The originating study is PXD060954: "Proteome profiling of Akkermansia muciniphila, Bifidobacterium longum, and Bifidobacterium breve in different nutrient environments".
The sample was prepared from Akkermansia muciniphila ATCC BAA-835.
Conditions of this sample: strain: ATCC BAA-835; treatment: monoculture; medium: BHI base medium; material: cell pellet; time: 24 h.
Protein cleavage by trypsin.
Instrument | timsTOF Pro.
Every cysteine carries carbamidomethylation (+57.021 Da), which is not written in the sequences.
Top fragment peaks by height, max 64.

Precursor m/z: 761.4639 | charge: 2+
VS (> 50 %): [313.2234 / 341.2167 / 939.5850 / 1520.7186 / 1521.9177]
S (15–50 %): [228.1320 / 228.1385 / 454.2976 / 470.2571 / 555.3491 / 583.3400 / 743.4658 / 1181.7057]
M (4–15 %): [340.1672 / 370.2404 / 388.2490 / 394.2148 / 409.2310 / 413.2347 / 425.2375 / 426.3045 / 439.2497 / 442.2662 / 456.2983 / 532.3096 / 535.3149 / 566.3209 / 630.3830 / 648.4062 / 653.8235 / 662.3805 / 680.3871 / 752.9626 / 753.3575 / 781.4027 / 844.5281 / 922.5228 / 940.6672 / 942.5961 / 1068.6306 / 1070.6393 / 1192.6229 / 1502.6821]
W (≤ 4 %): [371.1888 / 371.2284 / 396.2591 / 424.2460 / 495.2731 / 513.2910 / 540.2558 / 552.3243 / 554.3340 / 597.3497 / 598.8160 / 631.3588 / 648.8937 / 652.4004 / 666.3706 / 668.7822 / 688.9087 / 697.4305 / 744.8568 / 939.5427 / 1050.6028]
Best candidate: LGGILEPVLEIQLK (prob. 60%) / LGGILEPVLEIQIK (prob. 35%)
These differ only by I and L, which have the same mass.
Neutral mass: 1520.913 Da
Ion assignments, assuming the first:
y8: 939.5850
prec: 1521.9177
a4: 313.2234
b4: 341.2167
b6: 583.3400
a6: 555.3491
b5: 454.2976
y6: 743.4658
y10: 1181.7057
b3: 228.1320
y5: 630.3830
b7: 680.3871
a5: 426.3045
y9: 1068.6306
prec-NH3 2+: 752.9626
b7-H2O: 662.3805
y3-H2O: 370.2404
int. LEPV: 439.2497
int. GILE: 413.2347
y3: 388.2490
int. EIQ: 371.1888
y9-H2O: 1050.6028
y3-NH3: 371.2284
a7: 652.4004